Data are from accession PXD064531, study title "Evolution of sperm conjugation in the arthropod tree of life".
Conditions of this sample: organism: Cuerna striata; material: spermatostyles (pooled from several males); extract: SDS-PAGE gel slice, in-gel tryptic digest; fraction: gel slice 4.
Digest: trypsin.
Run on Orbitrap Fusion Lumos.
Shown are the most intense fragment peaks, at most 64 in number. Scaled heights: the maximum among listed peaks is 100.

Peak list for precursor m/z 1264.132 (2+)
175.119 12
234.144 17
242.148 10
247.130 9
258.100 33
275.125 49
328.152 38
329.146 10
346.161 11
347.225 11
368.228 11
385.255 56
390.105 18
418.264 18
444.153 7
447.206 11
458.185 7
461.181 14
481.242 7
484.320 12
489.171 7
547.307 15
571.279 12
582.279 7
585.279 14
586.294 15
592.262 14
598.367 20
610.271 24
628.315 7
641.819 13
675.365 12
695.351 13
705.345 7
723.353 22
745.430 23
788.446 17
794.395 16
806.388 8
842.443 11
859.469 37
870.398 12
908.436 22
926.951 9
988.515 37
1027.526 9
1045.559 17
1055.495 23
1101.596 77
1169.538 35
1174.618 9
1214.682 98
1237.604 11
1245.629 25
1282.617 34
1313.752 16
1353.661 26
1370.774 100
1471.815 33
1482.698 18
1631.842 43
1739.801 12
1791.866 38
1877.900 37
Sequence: HHATYIANFNIAEEQLQEAISK - high, 99%
Molecular formula: C112H171N31O36
Monoisotopic mass: 2526.2503 Da
Share of listed intensity explained: 41%
Bonds covered: 19 of 21
Protein match: Superoxide dismutase (g.24688, A0A1B6FT12)
Stretches of unproven order: S21-K22
Peaks accounted for: 234.144: y2, 247.130: a2, 275.125: b2, 328.152: b3-H2O, 329.146: int. QEA, 346.161: b3, 347.225: y3, 418.264: y4, 447.206: b4, 458.185: int. AEEQ, 547.307: y5, 582.279: a5, 592.262: b5-H2O, 610.271: b5, 641.819: b11(2+), 675.365: y6, 705.345: b6-H2O, 723.353: b6, 788.446: y7, 794.395: b7, 806.388: b14(2+), 870.398: b15(2+), 908.436: b8, 926.951: b16(2+), 1027.526: y9-H2O, 1045.559: y9, 1055.495: b9, 1169.538: b10, 1245.629: y11, 1282.617: b11, 1353.661: b12, 1482.698: b13, 1739.801: b15